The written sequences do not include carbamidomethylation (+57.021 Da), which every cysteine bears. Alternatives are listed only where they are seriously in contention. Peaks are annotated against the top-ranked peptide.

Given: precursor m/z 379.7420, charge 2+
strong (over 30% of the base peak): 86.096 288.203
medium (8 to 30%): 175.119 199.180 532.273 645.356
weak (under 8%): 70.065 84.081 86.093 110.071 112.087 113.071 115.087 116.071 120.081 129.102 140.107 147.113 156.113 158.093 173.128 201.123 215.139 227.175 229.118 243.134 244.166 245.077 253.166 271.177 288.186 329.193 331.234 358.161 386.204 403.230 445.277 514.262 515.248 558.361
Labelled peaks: imm(K-NH3) = 84.081, imm(L/I) = 86.096, y1-H2O = 129.102, y1 = 147.113, a2 = 173.128, b2 = 201.123, y3 = 331.234, y4 = 445.277, y5 = 558.361
Possible peptides:
1. SLLNALK (about even)

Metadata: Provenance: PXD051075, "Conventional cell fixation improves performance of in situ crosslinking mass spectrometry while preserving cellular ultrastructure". Organisms in this study: Escherichia coli and Homo sapiens. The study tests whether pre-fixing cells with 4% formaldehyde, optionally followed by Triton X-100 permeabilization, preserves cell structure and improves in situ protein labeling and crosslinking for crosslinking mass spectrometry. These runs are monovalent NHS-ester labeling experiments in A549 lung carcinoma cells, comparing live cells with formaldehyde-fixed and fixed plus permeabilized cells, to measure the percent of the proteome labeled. The sample: strain: A549; material: cells; treatment: no fixation; dose: 1 mM labeling reagent; time: 30 min labeling; medium: Ham's F-12K with 10% FBS. Proteolysis was carried out with trypsin. Instrument: Orbitrap Eclipse; fragmentation: HCD.